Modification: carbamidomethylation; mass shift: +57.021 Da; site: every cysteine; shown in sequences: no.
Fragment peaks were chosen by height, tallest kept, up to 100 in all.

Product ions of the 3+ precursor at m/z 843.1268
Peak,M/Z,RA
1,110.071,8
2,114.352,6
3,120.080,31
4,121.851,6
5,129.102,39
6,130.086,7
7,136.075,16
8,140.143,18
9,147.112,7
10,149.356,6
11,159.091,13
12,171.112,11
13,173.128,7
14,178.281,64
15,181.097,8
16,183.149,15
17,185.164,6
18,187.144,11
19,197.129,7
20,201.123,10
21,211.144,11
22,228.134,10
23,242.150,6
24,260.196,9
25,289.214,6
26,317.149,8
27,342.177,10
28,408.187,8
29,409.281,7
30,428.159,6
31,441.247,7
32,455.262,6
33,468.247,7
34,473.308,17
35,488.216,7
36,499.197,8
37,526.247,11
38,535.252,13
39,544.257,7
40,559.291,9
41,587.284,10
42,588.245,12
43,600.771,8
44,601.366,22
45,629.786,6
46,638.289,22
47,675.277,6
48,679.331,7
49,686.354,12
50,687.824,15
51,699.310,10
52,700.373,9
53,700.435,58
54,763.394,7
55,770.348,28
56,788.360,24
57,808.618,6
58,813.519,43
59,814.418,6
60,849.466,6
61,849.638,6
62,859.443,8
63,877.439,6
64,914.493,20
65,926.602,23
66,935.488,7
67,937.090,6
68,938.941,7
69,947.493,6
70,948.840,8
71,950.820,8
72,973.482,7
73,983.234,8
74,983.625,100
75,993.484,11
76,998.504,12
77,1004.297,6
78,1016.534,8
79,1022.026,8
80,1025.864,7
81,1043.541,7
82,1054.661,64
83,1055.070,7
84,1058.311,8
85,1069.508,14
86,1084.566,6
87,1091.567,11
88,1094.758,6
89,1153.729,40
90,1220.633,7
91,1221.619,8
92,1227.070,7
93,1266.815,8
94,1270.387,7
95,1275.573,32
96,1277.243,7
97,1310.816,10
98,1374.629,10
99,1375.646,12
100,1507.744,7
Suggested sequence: EGVCAASLPTTMGVVAGILVQNVLK
Assignment confidence: very high, 99%
Elemental formula: C110H191N29O34S2
Monoisotopic mass: 2526.3550 Da
Precursor error: +1.4 ppm
Matched intensity: 46%
Bond coverage: 14 of 24
Protein match: Ubiquitin-like modifier-activating enzyme 5 (UBA5, Q9GZZ9)
Residues: 247-271
Neutral mass: 2526.359 Da
Stretches of unproven order: E1-A6, P9-G13, N22-V23
Fragment matches: y1-H2O (129.102), y1-NH3 (130.086), y1 (147.112), internal VAG (228.134), internal AGI (242.150), y2 (260.196), internal VQN (342.177), b4-H2O (428.159), internal VQNV (441.247), internal LVQN (455.262), y4 (473.308), internal PTTMG (488.216), b5-H2O (499.197), internal PTTMGV (587.284), b6 (588.245), y5 (601.366), b7 (675.277), y6 (700.435), b8-H2O (770.348), b8 (788.360), y7 (813.519), y8 (926.602), y9 (983.625), y10 (1054.661), y11 (1153.729), b13 (1275.573), b14 (1374.629)

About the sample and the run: Taxonomy: Homo sapiens. The sample: strain: U2OS; material: cells; genotype: overexpression of TMEM55B-GFP; extract: GFP immunoprecipitation, gel bands. Protease: trypsin. Measured on Orbitrap Fusion Lumos (HCD).